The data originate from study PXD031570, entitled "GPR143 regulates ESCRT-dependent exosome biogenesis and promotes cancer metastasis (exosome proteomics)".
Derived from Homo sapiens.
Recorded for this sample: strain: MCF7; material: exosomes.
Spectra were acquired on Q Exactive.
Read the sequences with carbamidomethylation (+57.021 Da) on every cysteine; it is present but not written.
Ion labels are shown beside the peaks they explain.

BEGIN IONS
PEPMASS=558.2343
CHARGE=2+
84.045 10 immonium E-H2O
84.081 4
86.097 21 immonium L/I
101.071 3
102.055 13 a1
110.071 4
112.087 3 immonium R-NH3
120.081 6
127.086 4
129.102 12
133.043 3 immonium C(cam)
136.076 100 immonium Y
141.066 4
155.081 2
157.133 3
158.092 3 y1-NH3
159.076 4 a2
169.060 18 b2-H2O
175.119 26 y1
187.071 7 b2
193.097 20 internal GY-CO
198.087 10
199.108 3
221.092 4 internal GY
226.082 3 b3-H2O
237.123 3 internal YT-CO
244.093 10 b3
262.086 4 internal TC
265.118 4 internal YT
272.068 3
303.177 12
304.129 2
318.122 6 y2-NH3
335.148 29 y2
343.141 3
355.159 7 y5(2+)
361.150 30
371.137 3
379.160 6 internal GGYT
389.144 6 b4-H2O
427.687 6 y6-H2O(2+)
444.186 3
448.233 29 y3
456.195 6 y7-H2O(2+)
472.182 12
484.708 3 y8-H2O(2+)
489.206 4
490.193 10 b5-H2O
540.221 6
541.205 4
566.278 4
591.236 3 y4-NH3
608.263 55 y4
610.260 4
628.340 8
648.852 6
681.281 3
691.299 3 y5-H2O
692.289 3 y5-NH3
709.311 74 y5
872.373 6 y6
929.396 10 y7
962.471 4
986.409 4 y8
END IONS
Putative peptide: EGGYTCLCR 99%
Elemental formula: C44H70N14O16S2 | Theoretical neutral mass: 1114.4536 Da | Mass error: +0.4 ppm | Backbone bonds with an ion: 8 of 8 | From protein: Cadherin EGF LAG seven-pass G-type receptor 2 (CELSR2, Q9HCU4) | Species: Homo sapiens | Observed mass: 1114.454 Da | Stretches of unproven order: none